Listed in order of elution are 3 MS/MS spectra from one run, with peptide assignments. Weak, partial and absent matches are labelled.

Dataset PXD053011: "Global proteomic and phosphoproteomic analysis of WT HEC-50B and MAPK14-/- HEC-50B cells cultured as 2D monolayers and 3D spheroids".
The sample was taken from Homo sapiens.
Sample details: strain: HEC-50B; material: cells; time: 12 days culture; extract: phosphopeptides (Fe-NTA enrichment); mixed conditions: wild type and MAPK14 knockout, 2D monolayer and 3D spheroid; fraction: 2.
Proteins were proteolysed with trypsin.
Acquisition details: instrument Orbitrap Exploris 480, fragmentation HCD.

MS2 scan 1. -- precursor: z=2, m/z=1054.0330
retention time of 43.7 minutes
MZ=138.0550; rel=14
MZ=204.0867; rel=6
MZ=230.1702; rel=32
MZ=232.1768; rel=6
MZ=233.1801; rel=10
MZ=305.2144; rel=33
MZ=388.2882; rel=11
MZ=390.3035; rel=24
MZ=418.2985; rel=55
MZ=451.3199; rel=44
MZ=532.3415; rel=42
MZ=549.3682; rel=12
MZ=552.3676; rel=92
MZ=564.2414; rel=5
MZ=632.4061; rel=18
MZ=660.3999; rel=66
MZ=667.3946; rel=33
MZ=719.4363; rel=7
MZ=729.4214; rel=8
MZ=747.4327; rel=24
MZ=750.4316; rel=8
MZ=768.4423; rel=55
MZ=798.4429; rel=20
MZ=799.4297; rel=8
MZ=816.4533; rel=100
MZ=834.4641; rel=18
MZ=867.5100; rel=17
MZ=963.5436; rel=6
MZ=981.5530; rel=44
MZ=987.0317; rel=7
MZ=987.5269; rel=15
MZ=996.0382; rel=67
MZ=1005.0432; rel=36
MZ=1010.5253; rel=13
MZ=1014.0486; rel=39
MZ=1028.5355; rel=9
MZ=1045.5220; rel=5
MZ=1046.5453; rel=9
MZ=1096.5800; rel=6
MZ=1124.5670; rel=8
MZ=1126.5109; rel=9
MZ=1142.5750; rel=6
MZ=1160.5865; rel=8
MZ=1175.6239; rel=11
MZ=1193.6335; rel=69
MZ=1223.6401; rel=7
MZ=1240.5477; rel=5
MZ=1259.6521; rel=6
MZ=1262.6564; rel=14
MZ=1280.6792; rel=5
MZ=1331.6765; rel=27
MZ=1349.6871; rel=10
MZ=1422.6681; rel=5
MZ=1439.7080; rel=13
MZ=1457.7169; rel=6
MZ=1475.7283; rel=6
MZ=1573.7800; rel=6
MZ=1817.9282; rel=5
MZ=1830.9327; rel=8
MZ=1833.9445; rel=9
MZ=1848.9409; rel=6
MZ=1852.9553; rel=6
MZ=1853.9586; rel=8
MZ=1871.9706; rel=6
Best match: [TMTpro]-LNQSS[Phospho]PDNVTDTK[TMTpro]
Estimated probability: 0.99
Competing matches: none in contention
Peak identities:
MZ=138.0550; rel=14; id=none
MZ=204.0867; rel=6; id=none
MZ=230.1702; rel=32; id=none
MZ=232.1768; rel=6; id=none
MZ=233.1801; rel=10; id=none
MZ=305.2144; rel=33; id=intact tag
MZ=388.2882; rel=11; id=none
MZ=390.3035; rel=24; id=a1
MZ=418.2985; rel=55; id=b1
MZ=451.3199; rel=44; id=y1
MZ=532.3415; rel=42; id=b2
MZ=549.3682; rel=12; id=none
MZ=552.3676; rel=92; id=y2
MZ=564.2414; rel=5; id=none
MZ=632.4061; rel=18; id=a3
MZ=660.3999; rel=66; id=b3
MZ=667.3946; rel=33; id=y3
MZ=719.4363; rel=7; id=a4
MZ=729.4214; rel=8; id=b4-18
MZ=747.4327; rel=24; id=b4
MZ=750.4316; rel=8; id=y4-18
MZ=768.4423; rel=55; id=y4
MZ=798.4429; rel=20; id=none
MZ=799.4297; rel=8; id=none
MZ=816.4533; rel=100; id=b5-98
MZ=834.4641; rel=18; id=none
MZ=867.5100; rel=17; id=y5
MZ=963.5436; rel=6; id=y6-18
MZ=981.5530; rel=44; id=y6
MZ=987.0317; rel=7; id=none
MZ=987.5269; rel=15; id=none
MZ=996.0382; rel=67; id=none
MZ=1005.0432; rel=36; id=prec-98^2
MZ=1010.5253; rel=13; id=none
MZ=1014.0486; rel=39; id=none
MZ=1028.5355; rel=9; id=b7-98
MZ=1045.5220; rel=5; id=prec-17^2
MZ=1046.5453; rel=9; id=none
MZ=1096.5800; rel=6; id=y7
MZ=1124.5670; rel=8; id=none
MZ=1126.5109; rel=9; id=b7
MZ=1142.5750; rel=6; id=b8-98
MZ=1160.5865; rel=8; id=none
MZ=1175.6239; rel=11; id=y8-18
MZ=1193.6335; rel=69; id=y8
MZ=1223.6401; rel=7; id=none
MZ=1240.5477; rel=5; id=b8
MZ=1259.6521; rel=6; id=none
MZ=1262.6564; rel=14; id=y9-98
MZ=1280.6792; rel=5; id=none
MZ=1331.6765; rel=27; id=none
MZ=1349.6871; rel=10; id=y10-98
MZ=1422.6681; rel=5; id=b10-18
MZ=1439.7080; rel=13; id=none
MZ=1457.7169; rel=6; id=b11-98
MZ=1475.7283; rel=6; id=none
MZ=1573.7800; rel=6; id=none
MZ=1817.9282; rel=5; id=none
MZ=1830.9327; rel=8; id=none
MZ=1833.9445; rel=9; id=none
MZ=1848.9409; rel=6; id=none
MZ=1852.9553; rel=6; id=none
MZ=1853.9586; rel=8; id=none
MZ=1871.9706; rel=6; id=none

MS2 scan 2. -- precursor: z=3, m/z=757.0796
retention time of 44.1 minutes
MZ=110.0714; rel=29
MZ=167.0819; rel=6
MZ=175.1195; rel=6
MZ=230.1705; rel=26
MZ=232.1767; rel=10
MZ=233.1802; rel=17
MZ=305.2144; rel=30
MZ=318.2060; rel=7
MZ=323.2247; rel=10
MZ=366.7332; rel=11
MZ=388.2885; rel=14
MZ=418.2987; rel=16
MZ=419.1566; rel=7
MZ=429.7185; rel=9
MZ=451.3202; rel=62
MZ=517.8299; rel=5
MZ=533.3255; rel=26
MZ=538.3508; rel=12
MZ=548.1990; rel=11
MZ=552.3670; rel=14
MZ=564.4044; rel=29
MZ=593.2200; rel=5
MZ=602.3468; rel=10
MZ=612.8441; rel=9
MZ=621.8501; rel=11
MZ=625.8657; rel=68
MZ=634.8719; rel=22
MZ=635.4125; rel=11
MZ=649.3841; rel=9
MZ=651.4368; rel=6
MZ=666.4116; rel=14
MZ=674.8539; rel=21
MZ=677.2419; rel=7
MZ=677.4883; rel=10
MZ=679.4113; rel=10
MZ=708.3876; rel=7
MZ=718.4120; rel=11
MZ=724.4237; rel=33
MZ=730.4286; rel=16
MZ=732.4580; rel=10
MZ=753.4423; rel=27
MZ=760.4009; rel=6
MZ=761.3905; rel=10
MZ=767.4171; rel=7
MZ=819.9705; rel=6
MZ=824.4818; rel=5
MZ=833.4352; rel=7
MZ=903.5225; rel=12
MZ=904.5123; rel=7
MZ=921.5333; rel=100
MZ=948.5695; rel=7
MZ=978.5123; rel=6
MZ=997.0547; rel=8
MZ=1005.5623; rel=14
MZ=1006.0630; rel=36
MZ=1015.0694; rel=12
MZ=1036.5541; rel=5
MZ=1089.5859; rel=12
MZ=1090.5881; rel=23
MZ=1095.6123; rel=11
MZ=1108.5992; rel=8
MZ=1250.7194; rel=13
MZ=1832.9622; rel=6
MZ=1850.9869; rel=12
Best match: [TMTpro]-LDS[Phospho]K[TMTpro]TDPASNTK[TMTpro]
Estimated probability: 0.98
Competing matches: none in contention
Peak identities:
MZ=110.0714; rel=29; id=none
MZ=167.0819; rel=6; id=none
MZ=175.1195; rel=6; id=none
MZ=230.1705; rel=26; id=none
MZ=232.1767; rel=10; id=none
MZ=233.1802; rel=17; id=none
MZ=305.2144; rel=30; id=intact tag
MZ=318.2060; rel=7; id=none
MZ=323.2247; rel=10; id=none
MZ=366.7332; rel=11; id=none
MZ=388.2885; rel=14; id=none
MZ=418.2987; rel=16; id=b1
MZ=419.1566; rel=7; id=none
MZ=429.7185; rel=9; id=none
MZ=451.3202; rel=62; id=y1
MZ=517.8299; rel=5; id=b4-98^2
MZ=533.3255; rel=26; id=b2
MZ=538.3508; rel=12; id=none
MZ=548.1990; rel=11; id=none
MZ=552.3670; rel=14; id=y2
MZ=564.4044; rel=29; id=none
MZ=593.2200; rel=5; id=none
MZ=602.3468; rel=10; id=b3-98
MZ=612.8441; rel=9; id=none
MZ=621.8501; rel=11; id=none
MZ=625.8657; rel=68; id=b6-98^2
MZ=634.8719; rel=22; id=none
MZ=635.4125; rel=11; id=none
MZ=649.3841; rel=9; id=y3-17
MZ=651.4368; rel=6; id=none
MZ=666.4116; rel=14; id=y3
MZ=674.8539; rel=21; id=b6^2
MZ=677.2419; rel=7; id=none
MZ=677.4883; rel=10; id=none
MZ=679.4113; rel=10; id=none
MZ=708.3876; rel=7; id=none
MZ=718.4120; rel=11; id=none
MZ=724.4237; rel=33; id=prec-98^3
MZ=730.4286; rel=16; id=none
MZ=732.4580; rel=10; id=none
MZ=753.4423; rel=27; id=y4
MZ=760.4009; rel=6; id=none
MZ=761.3905; rel=10; id=none
MZ=767.4171; rel=7; id=none
MZ=819.9705; rel=6; id=y10-98^2
MZ=824.4818; rel=5; id=y5
MZ=833.4352; rel=7; id=none
MZ=903.5225; rel=12; id=y6-18
MZ=904.5123; rel=7; id=y6-17
MZ=921.5333; rel=100; id=y6
MZ=948.5695; rel=7; id=none
MZ=978.5123; rel=6; id=none
MZ=997.0547; rel=8; id=none
MZ=1005.5623; rel=14; id=none
MZ=1006.0630; rel=36; id=none
MZ=1015.0694; rel=12; id=none
MZ=1036.5541; rel=5; id=y7
MZ=1089.5859; rel=12; id=none
MZ=1090.5881; rel=23; id=none
MZ=1095.6123; rel=11; id=none
MZ=1108.5992; rel=8; id=none
MZ=1250.7194; rel=13; id=b6-98
MZ=1832.9622; rel=6; id=none
MZ=1850.9869; rel=12; id=none

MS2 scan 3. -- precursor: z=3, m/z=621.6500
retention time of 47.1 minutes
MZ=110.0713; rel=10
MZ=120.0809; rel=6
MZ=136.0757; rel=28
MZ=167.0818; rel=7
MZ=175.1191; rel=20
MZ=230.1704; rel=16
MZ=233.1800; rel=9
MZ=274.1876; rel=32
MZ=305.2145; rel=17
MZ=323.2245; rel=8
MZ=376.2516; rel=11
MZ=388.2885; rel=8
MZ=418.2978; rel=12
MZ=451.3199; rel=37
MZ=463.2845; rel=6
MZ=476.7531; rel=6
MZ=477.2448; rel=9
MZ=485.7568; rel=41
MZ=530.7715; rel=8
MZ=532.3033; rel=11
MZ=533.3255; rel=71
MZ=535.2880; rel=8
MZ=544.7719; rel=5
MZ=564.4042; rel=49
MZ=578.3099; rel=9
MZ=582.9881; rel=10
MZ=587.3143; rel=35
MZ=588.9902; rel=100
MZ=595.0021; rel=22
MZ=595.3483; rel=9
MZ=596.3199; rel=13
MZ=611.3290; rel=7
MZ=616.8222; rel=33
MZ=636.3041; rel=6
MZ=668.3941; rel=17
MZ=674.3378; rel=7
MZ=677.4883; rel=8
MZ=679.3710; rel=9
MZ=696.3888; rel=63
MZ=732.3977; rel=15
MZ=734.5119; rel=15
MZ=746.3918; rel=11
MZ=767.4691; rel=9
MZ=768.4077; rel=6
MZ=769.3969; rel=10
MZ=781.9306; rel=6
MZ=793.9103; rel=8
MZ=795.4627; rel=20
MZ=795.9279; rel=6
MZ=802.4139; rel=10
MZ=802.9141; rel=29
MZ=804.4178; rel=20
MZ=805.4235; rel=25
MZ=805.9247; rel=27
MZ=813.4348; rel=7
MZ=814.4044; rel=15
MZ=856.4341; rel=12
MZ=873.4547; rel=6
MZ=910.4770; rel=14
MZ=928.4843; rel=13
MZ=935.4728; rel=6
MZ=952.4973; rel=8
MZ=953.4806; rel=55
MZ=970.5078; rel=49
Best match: [TMTpro]-LDYVPS[Phospho]SASREVR
Estimated probability: 0.55
Competing matches: [TMTpro]-LDYVPSSAS[Phospho]REVR (confidence 0.25); [TMTpro]-LDYVPSS[Phospho]ASREVR (confidence 0.15)
Peak identities under the best match:
MZ=110.0713; rel=10; id=none
MZ=120.0809; rel=6; id=none
MZ=136.0757; rel=28; id=Imm-Y
MZ=167.0818; rel=7; id=none
MZ=175.1191; rel=20; id=y1
MZ=230.1704; rel=16; id=none
MZ=233.1800; rel=9; id=none
MZ=274.1876; rel=32; id=y2
MZ=305.2145; rel=17; id=intact tag
MZ=323.2245; rel=8; id=none
MZ=376.2516; rel=11; id=none
MZ=388.2885; rel=8; id=none
MZ=418.2978; rel=12; id=b1
MZ=451.3199; rel=37; id=none
MZ=463.2845; rel=6; id=none
MZ=476.7531; rel=6; id=none
MZ=477.2448; rel=9; id=none
MZ=485.7568; rel=41; id=y9-98^2
MZ=530.7715; rel=8; id=none
MZ=532.3033; rel=11; id=none
MZ=533.3255; rel=71; id=b2
MZ=535.2880; rel=8; id=y10-98^2
MZ=544.7719; rel=5; id=none
MZ=564.4042; rel=49; id=none
MZ=578.3099; rel=9; id=none
MZ=582.9881; rel=10; id=none
MZ=587.3143; rel=35; id=none
MZ=588.9902; rel=100; id=prec-98^3
MZ=595.0021; rel=22; id=none
MZ=595.3483; rel=9; id=none
MZ=596.3199; rel=13; id=none
MZ=611.3290; rel=7; id=none
MZ=616.8222; rel=33; id=y11-98^2
MZ=636.3041; rel=6; id=none
MZ=668.3941; rel=17; id=a3
MZ=674.3378; rel=7; id=y12-98^2
MZ=677.4883; rel=8; id=none
MZ=679.3710; rel=9; id=none
MZ=696.3888; rel=63; id=b3
MZ=732.3977; rel=15; id=none
MZ=734.5119; rel=15; id=none
MZ=746.3918; rel=11; id=b11-98^2
MZ=767.4691; rel=9; id=none
MZ=768.4077; rel=6; id=none
MZ=769.3969; rel=10; id=none
MZ=781.9306; rel=6; id=none
MZ=793.9103; rel=8; id=none
MZ=795.4627; rel=20; id=b4
MZ=795.9279; rel=6; id=b12-98^2
MZ=802.4139; rel=10; id=none
MZ=802.9141; rel=29; id=none
MZ=804.4178; rel=20; id=none
MZ=805.4235; rel=25; id=none
MZ=805.9247; rel=27; id=none
MZ=813.4348; rel=7; id=none
MZ=814.4044; rel=15; id=none
MZ=856.4341; rel=12; id=none
MZ=873.4547; rel=6; id=y8-98
MZ=910.4770; rel=14; id=none
MZ=928.4843; rel=13; id=none
MZ=935.4728; rel=6; id=none
MZ=952.4973; rel=8; id=none
MZ=953.4806; rel=55; id=none
MZ=970.5078; rel=49; id=y9-98